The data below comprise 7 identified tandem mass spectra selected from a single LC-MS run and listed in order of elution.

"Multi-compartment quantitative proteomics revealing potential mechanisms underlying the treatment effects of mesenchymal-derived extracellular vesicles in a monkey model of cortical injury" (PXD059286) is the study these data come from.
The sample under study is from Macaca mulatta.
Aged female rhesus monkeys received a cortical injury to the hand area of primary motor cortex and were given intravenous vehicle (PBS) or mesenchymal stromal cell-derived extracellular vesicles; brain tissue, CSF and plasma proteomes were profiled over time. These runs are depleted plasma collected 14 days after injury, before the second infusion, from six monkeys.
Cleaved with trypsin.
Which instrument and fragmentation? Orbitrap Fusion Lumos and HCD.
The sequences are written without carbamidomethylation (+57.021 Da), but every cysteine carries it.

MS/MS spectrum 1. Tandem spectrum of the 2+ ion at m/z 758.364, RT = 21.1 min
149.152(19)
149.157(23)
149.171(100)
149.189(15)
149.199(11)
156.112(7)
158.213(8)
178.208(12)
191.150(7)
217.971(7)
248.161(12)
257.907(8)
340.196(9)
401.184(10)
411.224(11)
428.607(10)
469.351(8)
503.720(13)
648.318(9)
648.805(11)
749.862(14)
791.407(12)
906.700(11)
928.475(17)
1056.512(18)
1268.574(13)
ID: TTQEGAHGSHVYTK
Confidence in the match: 90%
Alternative assignments: nothing close
Molecular formula: C64H98N20O23
Matched intensity: 33%
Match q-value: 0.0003
Fragment matches: 248.161 -> y2; 411.224 -> y3; 791.407 -> y7; 928.475 -> y8; 1056.512 -> y10; 503.720 -> b10^2+; 1268.574 -> b12; 648.318 -> y12-18^2+; 648.805 -> y12-17^2+; 749.862 -> precursor-17^2+

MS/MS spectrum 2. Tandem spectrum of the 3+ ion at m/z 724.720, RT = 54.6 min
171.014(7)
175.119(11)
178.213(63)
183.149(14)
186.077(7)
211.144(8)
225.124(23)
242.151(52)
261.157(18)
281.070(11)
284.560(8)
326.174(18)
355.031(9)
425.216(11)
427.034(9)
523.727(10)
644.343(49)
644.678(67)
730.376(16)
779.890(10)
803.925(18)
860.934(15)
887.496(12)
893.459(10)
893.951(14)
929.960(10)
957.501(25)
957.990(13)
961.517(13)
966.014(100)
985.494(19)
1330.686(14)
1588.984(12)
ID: LQPLDFKENAEQSRAAINK
Confidence in the match: 90%
Alternative assignments: nothing close
Molecular formula: C94H154N28O31
Matched intensity: 59%
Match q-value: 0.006
Fragment matches: 261.157 -> y2; 887.496 -> y8; 1330.686 -> y12; 860.934 -> y15^2+; 966.014 -> y17^2+; 644.343 -> y17^3+; 242.151 -> b2; 957.501 -> y17-17^2+; 225.124 -> b2-17; 326.174 -> internal PLD; 730.376 -> internal PLDFKE; 644.678 -> y17^3+ iso1

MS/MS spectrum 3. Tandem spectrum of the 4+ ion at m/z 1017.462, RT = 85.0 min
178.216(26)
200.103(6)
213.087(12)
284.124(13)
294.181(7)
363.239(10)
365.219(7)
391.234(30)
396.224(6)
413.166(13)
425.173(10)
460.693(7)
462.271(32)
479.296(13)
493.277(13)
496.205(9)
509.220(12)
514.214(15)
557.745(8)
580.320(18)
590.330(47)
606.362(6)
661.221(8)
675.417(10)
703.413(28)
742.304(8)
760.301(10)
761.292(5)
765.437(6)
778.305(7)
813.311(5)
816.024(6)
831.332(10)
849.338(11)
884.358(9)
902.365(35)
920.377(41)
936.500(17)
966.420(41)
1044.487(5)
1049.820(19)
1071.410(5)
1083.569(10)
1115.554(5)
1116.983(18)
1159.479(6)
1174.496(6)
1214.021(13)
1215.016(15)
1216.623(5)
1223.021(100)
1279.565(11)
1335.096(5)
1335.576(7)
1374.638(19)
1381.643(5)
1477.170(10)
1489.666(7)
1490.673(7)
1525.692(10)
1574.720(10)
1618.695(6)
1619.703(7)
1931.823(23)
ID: CSGTEGSVAAPPPVAQLPDAETPSEEDCMFGNGKGYRGK
Confidence in the match: 90%
Alternative assignments: nothing close
Molecular formula: C170H264N48O62S3
Matched intensity: 74%
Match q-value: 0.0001
Protein match: Plasminogen (PLG, P12545)
Fragment matches: 580.320 -> y5; 765.437 -> y7; 936.500 -> y9; 1083.569 -> y10; 1374.638 -> y12; 1489.666 -> y13; 1618.695 -> y14; 1931.823 -> y17; 966.420 -> y17^2+; 1116.983 -> y20^2+; 1174.496 -> y21^2+; 1223.021 -> y22^2+; 1279.565 -> y23^2+; 1477.170 -> y27^2+; 1525.692 -> y28^2+; 1049.820 -> y29^3+; 778.305 -> b8; 849.338 -> b9; 920.377 -> b10; 1381.643 -> b15; 1214.021 -> y22-18^2+; 661.221 -> b7-18; 831.332 -> b9-18; 902.365 -> b10-18; 200.103 -> internal AQ; 213.087 -> internal PD; 284.124 -> internal PDA; 294.181 -> internal PPV; 365.219 -> internal PPVA; 391.234 -> internal PPPV; 396.224 -> internal PVAQ; 413.166 -> internal PDAE; 462.271 -> internal PPPVA; 493.277 -> internal PPVAQ; 514.214 -> internal PDAET; 590.330 -> internal PPPVAQ; 606.362 -> internal PPVAQL; 1490.673 -> y13 iso1; 1619.703 -> y14 iso1

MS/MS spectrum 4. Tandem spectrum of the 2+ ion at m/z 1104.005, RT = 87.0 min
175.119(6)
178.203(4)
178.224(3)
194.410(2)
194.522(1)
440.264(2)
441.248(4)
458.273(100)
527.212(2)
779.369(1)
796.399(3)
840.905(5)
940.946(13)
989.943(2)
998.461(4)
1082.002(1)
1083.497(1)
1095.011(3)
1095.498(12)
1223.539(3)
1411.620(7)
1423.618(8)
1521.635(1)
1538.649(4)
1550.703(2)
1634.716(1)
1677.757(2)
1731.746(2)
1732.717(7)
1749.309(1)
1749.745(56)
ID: NPDAEIRPWCYTMDPSVR
Confidence in the match: 90%
Alternative assignments: nothing close
Molecular formula: C95H143N27O30S2
Matched intensity: 88%
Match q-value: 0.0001
Fragment matches: 175.119 -> y1; 458.273 -> y4; 1411.620 -> y11; 840.905 -> y13^2+; 940.946 -> y15^2+; 998.461 -> y16^2+; 527.212 -> b5; 796.399 -> b7; 1634.716 -> b13; 1749.745 -> b14; 440.264 -> y4-18; 441.248 -> y4-17; 1550.703 -> y12-17; 989.943 -> y16-17^2+; 779.369 -> b7-17; 1731.746 -> b14-18; 1732.717 -> b14-17; 1095.011 -> precursor-18^2+; 1095.498 -> precursor-17^2+

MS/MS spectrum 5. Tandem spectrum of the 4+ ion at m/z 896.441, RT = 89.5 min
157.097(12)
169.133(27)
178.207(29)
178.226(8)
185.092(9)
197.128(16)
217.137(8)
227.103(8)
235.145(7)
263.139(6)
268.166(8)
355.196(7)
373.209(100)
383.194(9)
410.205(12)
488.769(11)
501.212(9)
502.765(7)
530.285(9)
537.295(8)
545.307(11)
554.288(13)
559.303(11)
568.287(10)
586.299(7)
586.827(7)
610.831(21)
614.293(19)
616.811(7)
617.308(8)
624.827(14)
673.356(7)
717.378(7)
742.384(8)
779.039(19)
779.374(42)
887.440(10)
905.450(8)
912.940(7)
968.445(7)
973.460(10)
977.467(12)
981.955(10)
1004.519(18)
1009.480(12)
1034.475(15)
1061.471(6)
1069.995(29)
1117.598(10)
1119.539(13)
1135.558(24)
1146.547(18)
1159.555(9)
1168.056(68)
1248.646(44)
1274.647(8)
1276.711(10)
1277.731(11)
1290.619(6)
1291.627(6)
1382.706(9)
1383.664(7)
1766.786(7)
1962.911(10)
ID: FTDHLKYVMLPVADQYNCIKHYEGSTVPEK
Confidence in the match: 99%
Alternative assignments: nothing close
Molecular formula: C162H244N40O48S2
Matched intensity: 68%
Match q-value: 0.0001
Fragment matches: 373.209 -> y3; 717.378 -> y7; 1009.480 -> y9; 1146.547 -> y10; 1274.647 -> y11; 912.940 -> y15^2+; 1034.475 -> y17^2+; 1069.995 -> y18^2+; 1119.539 -> y19^2+; 1168.056 -> y20^2+; 779.039 -> y20^3+; 501.212 -> b4; 614.293 -> b5; 742.384 -> b6; 905.450 -> b7; 1004.519 -> b8; 502.765 -> b8^2+; 1135.558 -> b9; 568.287 -> b9^2+; 1248.646 -> b10; 624.827 -> b10^2+; 673.356 -> b11^2+; 355.196 -> y3-18; 968.445 -> y16-17^2+; 1061.471 -> y18-17^2+; 1159.555 -> y20-17^2+; 887.440 -> b7-18; 586.299 -> a5; 169.133 -> internal PV-28; 197.128 -> internal PV; 227.103 -> internal PE; 235.145 -> internal YV-28; 263.139 -> internal YV; 268.166 -> internal PVA; 383.194 -> internal PVAD; 779.374 -> y20^3+ iso1

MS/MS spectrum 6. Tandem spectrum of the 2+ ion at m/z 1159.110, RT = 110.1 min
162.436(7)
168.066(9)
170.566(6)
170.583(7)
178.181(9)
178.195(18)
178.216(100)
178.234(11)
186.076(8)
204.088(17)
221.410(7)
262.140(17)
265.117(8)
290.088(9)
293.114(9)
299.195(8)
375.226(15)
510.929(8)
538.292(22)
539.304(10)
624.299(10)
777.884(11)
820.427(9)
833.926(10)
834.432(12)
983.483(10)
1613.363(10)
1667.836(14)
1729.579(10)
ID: YELDKAFSDRNTLIIYLDK
Confidence in the match: 90%
Alternative assignments: nothing close
Molecular formula: C106H165N25O33
Matched intensity: 23%
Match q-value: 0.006
Fragment matches: 262.140 -> y2; 375.226 -> y3; 538.292 -> y4; 293.114 -> b2; 833.926 -> b14^2+; 265.117 -> a2; 834.432 -> b14^2+ iso1

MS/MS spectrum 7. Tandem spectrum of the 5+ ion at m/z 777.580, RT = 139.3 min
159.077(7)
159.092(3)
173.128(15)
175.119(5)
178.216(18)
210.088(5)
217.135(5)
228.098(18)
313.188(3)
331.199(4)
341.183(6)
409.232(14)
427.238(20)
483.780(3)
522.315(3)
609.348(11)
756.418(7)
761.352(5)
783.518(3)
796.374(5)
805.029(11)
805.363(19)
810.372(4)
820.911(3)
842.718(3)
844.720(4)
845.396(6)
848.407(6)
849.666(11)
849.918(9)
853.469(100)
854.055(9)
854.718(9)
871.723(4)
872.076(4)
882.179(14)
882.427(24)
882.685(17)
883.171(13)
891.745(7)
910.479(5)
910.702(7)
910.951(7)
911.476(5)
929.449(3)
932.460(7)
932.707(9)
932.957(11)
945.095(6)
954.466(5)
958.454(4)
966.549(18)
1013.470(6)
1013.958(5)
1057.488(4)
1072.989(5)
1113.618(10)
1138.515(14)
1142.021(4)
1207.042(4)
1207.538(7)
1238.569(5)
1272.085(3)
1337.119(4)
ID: ASSIMDELFQDRFFAREPQDSYHFLPFSLPHR
Confidence in the match: 90%
Alternative assignments: nothing close
Molecular formula: C178H255N47O50S
Matched intensity: 38%
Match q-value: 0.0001
Protein match: Clusterin (CLU, A0A5F7ZJ02)
Fragment matches: 175.119 -> y1; 409.232 -> y3; 522.315 -> y4; 609.348 -> y5; 756.418 -> y6; 853.469 -> y7; 427.238 -> y7^2+; 966.549 -> y8; 483.780 -> y8^2+; 1113.618 -> y9; 159.077 -> b2; 228.098 -> b3-18; 341.183 -> b4-18; 1013.470 -> b17-18^2+